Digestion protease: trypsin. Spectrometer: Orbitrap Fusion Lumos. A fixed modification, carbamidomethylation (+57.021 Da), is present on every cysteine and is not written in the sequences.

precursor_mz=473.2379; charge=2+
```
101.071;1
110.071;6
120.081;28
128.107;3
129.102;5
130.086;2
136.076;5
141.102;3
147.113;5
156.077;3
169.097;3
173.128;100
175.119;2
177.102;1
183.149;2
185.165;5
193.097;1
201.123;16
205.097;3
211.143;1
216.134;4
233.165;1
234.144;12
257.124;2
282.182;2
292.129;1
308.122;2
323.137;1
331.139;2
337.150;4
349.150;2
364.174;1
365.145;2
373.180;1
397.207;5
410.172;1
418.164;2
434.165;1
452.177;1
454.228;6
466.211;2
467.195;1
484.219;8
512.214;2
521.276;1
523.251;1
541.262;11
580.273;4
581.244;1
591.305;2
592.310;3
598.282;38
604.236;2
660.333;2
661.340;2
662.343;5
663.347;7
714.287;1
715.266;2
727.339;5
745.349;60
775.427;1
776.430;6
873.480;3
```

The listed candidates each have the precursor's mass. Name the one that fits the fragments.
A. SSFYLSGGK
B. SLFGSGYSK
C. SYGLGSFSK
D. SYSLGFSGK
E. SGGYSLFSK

Answer: B
Matches (b and y ions) = 2 for A, 9 for B, 3 for C, 1 for D and 4 for E.

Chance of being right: 0.99
Peak assignments: F immonium (120.081) | y1-H2O (129.102) | y1-NH3 (130.086) | Y immonium (136.076) | y1 (147.113) | a2 (173.128) | internal-FG-CO (177.102) | b2 (201.123) | internal-FG (205.097) | y2-H2O (216.134) | y2 (234.144) | internal-FGS (292.129) | internal-SGY (308.122) | internal-FGSG (349.150) | y7-H2O²⁺ (364.174) | internal-GSGY (365.145) | y7²⁺ (373.180) | y3 (397.207) | y4 (454.228) | y5-H2O (523.251) | y5 (541.262) | y6-H2O (580.273) | y6 (598.282) | y7-H2O (727.339) | y7 (745.349)